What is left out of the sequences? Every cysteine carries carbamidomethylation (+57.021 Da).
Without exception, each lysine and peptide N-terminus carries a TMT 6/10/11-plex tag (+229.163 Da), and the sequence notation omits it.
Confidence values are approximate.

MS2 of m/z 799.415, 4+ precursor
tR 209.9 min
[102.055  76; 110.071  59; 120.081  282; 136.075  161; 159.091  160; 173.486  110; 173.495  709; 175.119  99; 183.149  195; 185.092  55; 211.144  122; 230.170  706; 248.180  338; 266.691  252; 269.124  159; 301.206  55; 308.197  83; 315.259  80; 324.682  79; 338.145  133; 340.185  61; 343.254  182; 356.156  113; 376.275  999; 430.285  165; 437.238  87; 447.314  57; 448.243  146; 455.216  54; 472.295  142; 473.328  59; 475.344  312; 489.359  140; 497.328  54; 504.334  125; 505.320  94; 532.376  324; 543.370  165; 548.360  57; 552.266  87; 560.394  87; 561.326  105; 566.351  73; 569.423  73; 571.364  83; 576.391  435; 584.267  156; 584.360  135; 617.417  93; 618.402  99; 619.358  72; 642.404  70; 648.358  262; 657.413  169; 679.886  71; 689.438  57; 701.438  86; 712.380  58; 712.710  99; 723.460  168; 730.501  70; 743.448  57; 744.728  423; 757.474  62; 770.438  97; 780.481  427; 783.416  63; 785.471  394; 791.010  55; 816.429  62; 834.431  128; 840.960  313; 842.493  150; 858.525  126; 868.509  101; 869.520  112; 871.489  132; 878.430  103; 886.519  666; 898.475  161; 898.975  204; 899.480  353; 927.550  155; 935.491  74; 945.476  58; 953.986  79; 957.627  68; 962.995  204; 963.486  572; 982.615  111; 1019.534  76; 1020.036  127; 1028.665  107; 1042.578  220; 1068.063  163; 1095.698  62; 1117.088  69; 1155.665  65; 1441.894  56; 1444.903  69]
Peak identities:
175.119,y1
532.376,y2
266.691,y2²⁺
430.285,y5²⁺
619.358,y8²⁺
840.960,y13²⁺
898.475,y14²⁺
962.995,y15²⁺
1019.534,y16²⁺
1068.063,y17²⁺
712.380,y17³⁺
744.728,y18³⁺
301.206,b1
448.243,b2
561.326,b3
648.358,b4
834.431,b5
963.486,b6
953.986,y15-H2O²⁺
497.328,b3-CH4SO
584.360,b4-CH4SO
770.438,b5-CH4SO
816.429,b5-H2O
899.480,b6-CH4SO
945.476,b6-H2O
935.491,a6
783.416,parent-CH4SO⁴⁺
308.197,internal-PPL
340.185,internal-PLE
437.238,internal-EPPL
455.216,internal-PLED
552.266,internal-PPLED
102.055,E immonium
136.075,Y immonium
159.091,W immonium
230.170,intact tag
712.710,y17³⁺+i
898.975,y14²⁺+i
1020.036,y16²⁺+i
Match: AM[+15.9949]LSWEPPLEDGGSEITNYIVDKR
Certainty: near certain
Also possible: none
Formula: C136[13C]8H226N32[15N]2O45S | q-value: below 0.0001 | Neutral mass: 3193.631 Da | Residues the ladder does not order: G12-I16, T17-Y19, I20-D22
Probably mixed in: LEVANLLLQK [z=2] - y1 376.275, b2 472.295, y2 504.334, b3 571.364, y3 617.417, b4 642.404, y4 730.501, y6 957.627, b7 982.615, y7 1028.665, b8 1095.698

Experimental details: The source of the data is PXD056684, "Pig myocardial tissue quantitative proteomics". The sample material stems from Sus scrofa domesticus. Sample details: strain: Large White; material: myocardial tissue. Digested with trypsin. Spectra were acquired by HCD fragmentation; the instrument was Orbitrap Fusion.